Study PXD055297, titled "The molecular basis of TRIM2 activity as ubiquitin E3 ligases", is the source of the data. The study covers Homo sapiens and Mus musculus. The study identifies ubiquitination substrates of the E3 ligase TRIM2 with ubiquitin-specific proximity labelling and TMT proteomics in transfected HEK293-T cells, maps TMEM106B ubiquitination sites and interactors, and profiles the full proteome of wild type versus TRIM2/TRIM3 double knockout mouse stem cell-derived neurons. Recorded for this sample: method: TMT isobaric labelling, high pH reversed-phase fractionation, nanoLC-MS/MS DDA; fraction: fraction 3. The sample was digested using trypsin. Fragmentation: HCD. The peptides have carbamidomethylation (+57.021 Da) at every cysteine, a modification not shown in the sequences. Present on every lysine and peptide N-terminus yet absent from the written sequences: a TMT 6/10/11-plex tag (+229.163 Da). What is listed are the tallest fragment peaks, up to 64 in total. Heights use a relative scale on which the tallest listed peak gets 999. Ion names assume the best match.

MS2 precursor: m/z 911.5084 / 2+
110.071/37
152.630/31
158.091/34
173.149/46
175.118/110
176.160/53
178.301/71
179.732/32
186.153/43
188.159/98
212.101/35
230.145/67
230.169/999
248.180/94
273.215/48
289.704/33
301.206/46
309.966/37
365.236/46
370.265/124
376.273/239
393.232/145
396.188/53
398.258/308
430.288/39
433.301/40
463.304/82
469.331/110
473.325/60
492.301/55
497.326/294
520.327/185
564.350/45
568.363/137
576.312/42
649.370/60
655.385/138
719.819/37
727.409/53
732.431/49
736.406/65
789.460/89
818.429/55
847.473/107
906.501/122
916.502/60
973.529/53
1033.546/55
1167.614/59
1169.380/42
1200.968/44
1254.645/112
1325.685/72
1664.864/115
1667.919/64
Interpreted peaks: 376.273 -> y1, 463.304 -> y2, 520.327 -> y3, 649.370 -> y4, 736.406 -> y5, 906.501 -> y7, 1167.614 -> y9, 1254.645 -> y10, 1325.685 -> y11, 398.258 -> b2, 497.326 -> b3, 568.363 -> b4, 916.502 -> b7, 973.529 -> b8, 370.265 -> a2, 469.331 -> a3, 230.169 -> tag ion
Potential peptides:
* PAVASFNGLSEGSK | 99%
Chemical formula: C75[13C]8H134N18[15N]2O25
Error: -0.9 ppm
Share of listed intensity explained: 57%
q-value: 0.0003
Source protein: Microtubule-associated protein 1B (Map1b, P14873)
Order not shown by the fragments: P1-A2, F6-N7